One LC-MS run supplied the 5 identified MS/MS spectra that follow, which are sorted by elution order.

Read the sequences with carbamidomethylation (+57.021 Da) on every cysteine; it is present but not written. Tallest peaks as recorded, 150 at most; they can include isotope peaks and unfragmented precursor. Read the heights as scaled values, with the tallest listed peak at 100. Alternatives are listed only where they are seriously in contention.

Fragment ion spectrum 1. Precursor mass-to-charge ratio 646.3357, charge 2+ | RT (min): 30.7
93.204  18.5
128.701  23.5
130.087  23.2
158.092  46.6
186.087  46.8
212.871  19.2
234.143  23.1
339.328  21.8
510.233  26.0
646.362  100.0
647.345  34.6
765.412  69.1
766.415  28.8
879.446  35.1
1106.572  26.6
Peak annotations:
y1-NH3 130.09
a2 158.09
b2 186.09
b5-NH3 510.23
y6 765.41
y6 isotope 766.42
y7 879.45
y9 1106.57
Interpretation: NANLNPETYKK
Conf.: 0.90
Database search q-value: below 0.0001
Order not fixed by the main ion series: N1-A2, N3-L4, P6-K11

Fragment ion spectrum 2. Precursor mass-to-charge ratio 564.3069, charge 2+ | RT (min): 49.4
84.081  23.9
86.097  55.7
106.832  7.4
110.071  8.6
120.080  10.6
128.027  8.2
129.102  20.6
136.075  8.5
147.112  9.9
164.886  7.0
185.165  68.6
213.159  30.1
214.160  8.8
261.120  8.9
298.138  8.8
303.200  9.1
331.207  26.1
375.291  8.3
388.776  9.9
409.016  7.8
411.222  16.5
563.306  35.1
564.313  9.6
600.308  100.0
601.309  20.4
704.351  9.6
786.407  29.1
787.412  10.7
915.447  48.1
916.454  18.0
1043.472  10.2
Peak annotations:
imm L/I 86.10
a2 185.17
b2 213.16
b2 isotope 214.16
y3 331.21
b4-H2O 411.22
y6 600.31
y6 isotope 601.31
y8 786.41
y8 isotope 787.41
y9 915.45
y9 isotope 916.45
Interpretation: IVESVPGDGVR
Conf.: 0.90
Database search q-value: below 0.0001
Order not fixed by the main ion series: I1-V2, S4-V5, P6-D8, G9-R11

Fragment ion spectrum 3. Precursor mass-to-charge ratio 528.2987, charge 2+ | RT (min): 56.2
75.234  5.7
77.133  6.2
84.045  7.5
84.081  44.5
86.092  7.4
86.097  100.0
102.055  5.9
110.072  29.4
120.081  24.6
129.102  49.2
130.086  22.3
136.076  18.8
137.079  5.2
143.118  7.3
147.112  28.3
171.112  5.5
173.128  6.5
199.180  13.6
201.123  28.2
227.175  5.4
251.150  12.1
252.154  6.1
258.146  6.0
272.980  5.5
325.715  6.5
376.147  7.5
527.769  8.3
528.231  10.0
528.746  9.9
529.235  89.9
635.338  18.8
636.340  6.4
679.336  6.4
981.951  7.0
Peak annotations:
imm K-NH3 84.08
imm L/I 86.10
imm H 110.07
y1-H2O 129.10
y1-NH3 130.09
imm Y 136.08
imm Y isotope 137.08
a2 143.12
y1 147.11
b2 171.11
int LL-CO 199.18
int LL 227.18
int LH 251.15
int PDY 376.15
y5 635.34
y5 isotope 636.34
Interpretation: GLLHPDYIK
Conf.: 0.90
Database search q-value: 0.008
Order not fixed by the main ion series: G1-L2, L3-H4, P5-I8

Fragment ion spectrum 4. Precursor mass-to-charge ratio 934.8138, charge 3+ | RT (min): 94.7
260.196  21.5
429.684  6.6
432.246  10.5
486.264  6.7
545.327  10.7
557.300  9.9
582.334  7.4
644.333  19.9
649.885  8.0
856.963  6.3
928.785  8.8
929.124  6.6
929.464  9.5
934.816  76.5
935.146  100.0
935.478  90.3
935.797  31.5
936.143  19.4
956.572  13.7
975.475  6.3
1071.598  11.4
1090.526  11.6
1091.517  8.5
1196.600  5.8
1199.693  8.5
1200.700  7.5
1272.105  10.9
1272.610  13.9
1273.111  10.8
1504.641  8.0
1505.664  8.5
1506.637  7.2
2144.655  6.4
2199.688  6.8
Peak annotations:
y2 260.20
y4 432.25
b4 486.26
y5 545.33
b5 557.30
b6 644.33
y12++ 649.89
y16++ 856.96
y9 956.57
b9 975.48
y10 1071.60
y11 1199.69
y11 isotope 1200.70
b24++ 1272.11
b24++ isotope 1272.61
b24++ 2nd isotope 1273.11
b14 1504.64
Interpretation: RSEIASPSFDGQNDVKDGQLIIGDLK
Conf.: 0.90
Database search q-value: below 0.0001
Order not fixed by the main ion series: R1-I4, P7-F9, G11-D14, G18-I21, G23-D24, L25-K26

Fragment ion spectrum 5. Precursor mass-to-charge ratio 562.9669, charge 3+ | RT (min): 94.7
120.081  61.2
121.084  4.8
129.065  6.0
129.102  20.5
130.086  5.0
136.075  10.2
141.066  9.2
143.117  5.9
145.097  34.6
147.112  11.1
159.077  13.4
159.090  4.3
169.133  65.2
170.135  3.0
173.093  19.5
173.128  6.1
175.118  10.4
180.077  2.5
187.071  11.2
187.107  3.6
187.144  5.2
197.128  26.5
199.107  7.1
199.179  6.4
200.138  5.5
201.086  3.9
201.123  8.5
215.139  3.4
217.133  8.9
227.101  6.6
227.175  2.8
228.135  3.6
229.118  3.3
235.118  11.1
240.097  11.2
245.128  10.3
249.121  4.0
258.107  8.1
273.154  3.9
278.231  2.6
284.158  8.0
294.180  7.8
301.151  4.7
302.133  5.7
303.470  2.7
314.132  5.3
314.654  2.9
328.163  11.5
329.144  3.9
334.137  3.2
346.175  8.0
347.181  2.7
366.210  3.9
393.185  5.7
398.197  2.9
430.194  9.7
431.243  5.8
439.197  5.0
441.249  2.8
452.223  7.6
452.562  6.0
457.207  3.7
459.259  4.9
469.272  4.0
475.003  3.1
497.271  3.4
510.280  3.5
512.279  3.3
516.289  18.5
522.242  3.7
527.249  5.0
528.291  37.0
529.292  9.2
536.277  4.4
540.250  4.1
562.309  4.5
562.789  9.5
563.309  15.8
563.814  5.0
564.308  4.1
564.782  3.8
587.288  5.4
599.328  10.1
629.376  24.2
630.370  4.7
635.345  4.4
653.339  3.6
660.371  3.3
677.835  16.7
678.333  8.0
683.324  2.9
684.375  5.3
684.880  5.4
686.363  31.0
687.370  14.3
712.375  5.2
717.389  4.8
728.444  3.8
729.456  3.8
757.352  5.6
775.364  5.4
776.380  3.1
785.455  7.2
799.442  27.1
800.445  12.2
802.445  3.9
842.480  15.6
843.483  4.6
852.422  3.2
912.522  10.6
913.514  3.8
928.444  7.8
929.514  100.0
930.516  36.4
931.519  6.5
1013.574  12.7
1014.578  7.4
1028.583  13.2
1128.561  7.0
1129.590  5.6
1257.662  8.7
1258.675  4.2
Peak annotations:
imm F 120.08
imm F isotope 121.08
y1-H2O 129.10
y1-NH3 130.09
a2 145.10
y1 147.11
b2 173.09
y2 294.18
b3 302.13
int PFT-H2O 328.16
int AEQ 329.14
int PFT 346.18
int PFT isotope 347.18
int SAPH 393.19
b4 430.19
y3 431.24
int PFTI 459.26
y4-H2O 510.28
b5 527.25
y4 528.29
y4 isotope 529.29
y5 599.33
y12-H2O++ 684.38
y12-NH3++ 684.88
y6 686.36
y6 isotope 687.37
b7-H2O 757.35
b7 775.36
y7 799.44
y7 isotope 800.45
y8 912.52
y9 1013.57
y9 isotope 1014.58
Interpretation: TAEQPFTILSAPHFK
Conf.: 0.99
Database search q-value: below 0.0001
Order not fixed by the main ion series: T1-A2
Likely also present: GEFPESITDHEWLK (3+), giving b2 187.07, b3 334.14, y5 712.38, y7 928.44, y9 1128.56

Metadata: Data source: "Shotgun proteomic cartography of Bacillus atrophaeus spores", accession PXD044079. The biological source of the sample is Bacillus atrophaeus ATCC 9372. Spore proteins briefly migrated on SDS-PAGE, excised as a single band, trypsin digested, and analysed by LC-MS/MS on a Q Exactive HF. Sample details: strain: ATCC 9372; material: spores; extract: SDS-PAGE single band, trypsin digest. For digestion, trypsin was used. Spectra were acquired on Q Exactive HF.